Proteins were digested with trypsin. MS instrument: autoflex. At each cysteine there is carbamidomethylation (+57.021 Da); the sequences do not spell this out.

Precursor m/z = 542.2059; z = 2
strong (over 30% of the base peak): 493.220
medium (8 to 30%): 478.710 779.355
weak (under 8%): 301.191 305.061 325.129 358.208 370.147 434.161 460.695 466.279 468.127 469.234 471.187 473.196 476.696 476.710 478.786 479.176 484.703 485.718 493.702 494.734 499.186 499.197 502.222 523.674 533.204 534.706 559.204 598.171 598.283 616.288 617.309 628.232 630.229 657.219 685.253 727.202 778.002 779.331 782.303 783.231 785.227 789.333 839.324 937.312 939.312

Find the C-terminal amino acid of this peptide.
The residue is lysine (K).

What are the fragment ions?
301.191 y_3, 358.208 y_4, 616.288 y_6, 779.355 y_7, 305.061 b_2, 468.127 b_3, 783.231 b_6, 937.312 b_8, 469.234 y_5-H2O, 598.283 y_6-H2O, 370.147 b_3-H3PO4, 499.197 b_4-H3PO4, 628.232 b_5-H3PO4, 685.253 b_6-H3PO4, 782.303 b_7-H3PO4, 839.324 b_8-H3PO4, 493.220 parent-H3PO4 2+, 533.204 parent-H2O 2+, 479.176 internal-YEEG

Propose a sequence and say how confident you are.
S(ph)HYEEGPGK - 0.99

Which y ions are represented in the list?
y3, y4, y6 and y7.

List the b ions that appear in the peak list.
b2, b3, b6 and b8.